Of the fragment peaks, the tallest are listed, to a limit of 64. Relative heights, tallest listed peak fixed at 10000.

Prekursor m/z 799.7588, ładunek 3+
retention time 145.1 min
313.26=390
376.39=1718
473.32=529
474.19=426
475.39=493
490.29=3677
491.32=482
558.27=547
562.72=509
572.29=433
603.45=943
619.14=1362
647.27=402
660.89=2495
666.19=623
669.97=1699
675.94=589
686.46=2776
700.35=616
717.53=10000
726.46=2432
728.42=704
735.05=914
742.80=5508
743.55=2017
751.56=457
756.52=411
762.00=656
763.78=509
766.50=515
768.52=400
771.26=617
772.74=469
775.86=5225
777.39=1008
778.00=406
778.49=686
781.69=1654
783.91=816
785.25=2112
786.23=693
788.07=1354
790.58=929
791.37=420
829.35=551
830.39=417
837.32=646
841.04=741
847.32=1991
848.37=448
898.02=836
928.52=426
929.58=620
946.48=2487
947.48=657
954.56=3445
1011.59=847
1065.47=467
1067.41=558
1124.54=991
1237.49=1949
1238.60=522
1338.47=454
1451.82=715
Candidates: {"[TMT6plex]-MTDIM[Oxidation]TEGITIVEDINK[TMT6plex]": 0.50, "[TMT6plex]-M[Oxidation]TDIMTEGITIVEDINK[TMT6plex]": 0.45}
Precursor neutral mass: 2396.255 Da
Peak identities (first sequence):
- y1, 376.39
- y2, 490.29
- y3, 603.45
- y5, 847.32
- y6, 946.48
- y10++, 666.19
- b5, 837.32
- b7, 1067.41
- b8, 1124.54
- b8++, 562.72
- b9, 1237.49
- b9++, 619.14
- b10, 1338.47
- b10++, 669.97
- b11, 1451.82
- b11++, 726.46
- b12++, 775.86
- b14++, 898.02
- b15++, 954.56
- b16++, 1011.59
- y2-NH3, 473.32
- y4-H2O, 700.35
- y5-H2O, 829.35
- y6-H2O, 928.52
- y6-NH3, 929.58
- b10-H2O++, 660.89
- b11-H2O++, 717.53
- y2 13C, 491.32
- y5 13C, 848.37
- y6 13C, 947.48
- b9 13C, 1238.60

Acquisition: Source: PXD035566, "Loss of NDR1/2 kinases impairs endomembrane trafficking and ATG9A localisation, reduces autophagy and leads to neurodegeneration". Taxonomy: Mus musculus. Conditions of this sample: strain: C57BL/6J background; material: hippocampus; time: postnatal day 20; extract: total proteome (phospho-enrichment flow-through), high-pH reversed-phase fraction; tmt mix: 5 control and 5 Ndr1/2 double knockout hippocampi; fraction: high-pH fraction 4. Protease: trypsin. Fragmentation: CID; instrument: Orbitrap Eclipse. MS2 resolution: low (0.5 m/z tolerance).